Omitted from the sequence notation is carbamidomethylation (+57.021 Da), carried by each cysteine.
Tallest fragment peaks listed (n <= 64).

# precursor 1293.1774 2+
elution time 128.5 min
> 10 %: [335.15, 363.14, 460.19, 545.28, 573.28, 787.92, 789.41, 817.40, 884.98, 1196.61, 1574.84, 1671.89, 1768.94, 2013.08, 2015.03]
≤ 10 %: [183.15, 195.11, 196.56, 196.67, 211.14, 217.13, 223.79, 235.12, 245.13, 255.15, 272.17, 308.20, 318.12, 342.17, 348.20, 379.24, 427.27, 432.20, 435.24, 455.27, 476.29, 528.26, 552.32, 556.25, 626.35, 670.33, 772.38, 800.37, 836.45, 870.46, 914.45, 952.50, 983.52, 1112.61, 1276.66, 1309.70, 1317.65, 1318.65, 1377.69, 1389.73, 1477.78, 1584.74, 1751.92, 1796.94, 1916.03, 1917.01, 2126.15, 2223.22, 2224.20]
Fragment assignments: 183.15 internal PL-CO, 195.11 internal PP, 211.14 internal PL, 217.13 internal PF-CO, 235.12 internal HP, 245.13 internal PF, 255.15 y2-NH3, 272.17 y2, 308.20 internal PLP, 335.15 a3, 348.20 internal HPL, 363.14 b3, 379.24 internal PPAL, 432.20 a4, 435.24 y3, 455.27 internal PLPF, 460.19 b4, 476.29 internal PPPAL, 545.28 a5, 552.32 internal PLPFP, 556.25 b5-NH3, 573.28 b5, 670.33 b6, 787.92 y14^2, 789.41 a7, 800.37 b7-NH3, 817.40 b7, 836.45 y15^2, 884.98 y16^2, 914.45 b8, 952.50 y8, 1196.61 y10, 1276.66 b12, 1309.70 y11, 1389.73 b13, 1477.78 y13, 1574.84 y14, 1671.89 y15, 1751.92 y16-NH3, 1768.94 y16, 2013.08 y18, 2126.15 y19, 2223.22 y20
Peptide candidates: {"[-17.0265]-QNHPLPFPPPPALPFYPASVYPR": 0.99}
Mods: cyclisation to pyroglutamate on the N-terminus; Molecular formula: C128H177N29O29; Mass error: +5.2 ppm; Backbone bonds with an ion: 13 of 22; Protein: Constitutive coactivator of PPAR-gamma-like protein 1 (FAM120A, Q6A0A9); Taxon: Mus musculus; Precursor neutral mass: 2584.340 Da; Stretches of unproven order: Q1-H3, P11-A12, P14-F15, Y16-V20, P22-R23

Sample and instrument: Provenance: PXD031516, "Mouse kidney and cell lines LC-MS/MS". The origin of the sample is Mus musculus. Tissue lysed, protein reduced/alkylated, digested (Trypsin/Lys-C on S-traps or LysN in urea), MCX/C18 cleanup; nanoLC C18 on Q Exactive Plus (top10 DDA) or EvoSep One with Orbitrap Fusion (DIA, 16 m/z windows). The digesting enzyme was trypsin. Peptide fragmentation: HCD.